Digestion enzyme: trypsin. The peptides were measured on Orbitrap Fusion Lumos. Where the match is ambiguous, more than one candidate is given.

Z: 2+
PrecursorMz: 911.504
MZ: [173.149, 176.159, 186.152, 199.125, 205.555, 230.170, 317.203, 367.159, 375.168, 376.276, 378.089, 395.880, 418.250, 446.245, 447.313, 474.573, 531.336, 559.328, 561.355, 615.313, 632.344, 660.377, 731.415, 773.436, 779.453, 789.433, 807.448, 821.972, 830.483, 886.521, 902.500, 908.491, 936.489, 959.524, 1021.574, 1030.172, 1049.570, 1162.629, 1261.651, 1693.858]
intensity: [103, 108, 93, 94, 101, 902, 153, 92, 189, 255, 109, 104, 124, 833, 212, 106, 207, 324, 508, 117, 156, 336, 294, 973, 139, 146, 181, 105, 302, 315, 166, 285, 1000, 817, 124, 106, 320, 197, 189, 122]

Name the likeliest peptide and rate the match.
[+229.1629]-SEITFELPDNAK[+229.1629] [very high]

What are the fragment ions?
{"230.170": "tag ion", "317.203": "b(1)+", "376.276": "y(1)+", "418.250": "a(2)+", "446.245": "b(2)+", "447.313": "y(2)+", "531.336": "a(3)+", "559.328": "b(3)+", "561.355": "y(3)+", "632.344": "y(9)++", "660.377": "b(4)+", "773.436": "y(5)+", "779.453": "a(5)+", "789.433": "b(5)-H2O+", "807.448": "b(5)+", "886.521": "y(6)+", "902.500": "precursor-H2O++", "908.491": "a(6)+", "936.489": "b(6)+", "1021.574": "a(7)+", "1049.570": "b(7)+", "1162.629": "y(8)+", "1261.651": "b(9)+"}

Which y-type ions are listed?
y1, y2, y3, y5, y6, y8 and y9.

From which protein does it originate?
Transmembrane emp24 domain-containing protein 7 (TMED7, A0A8C0Q0B4), residues 167 to 178.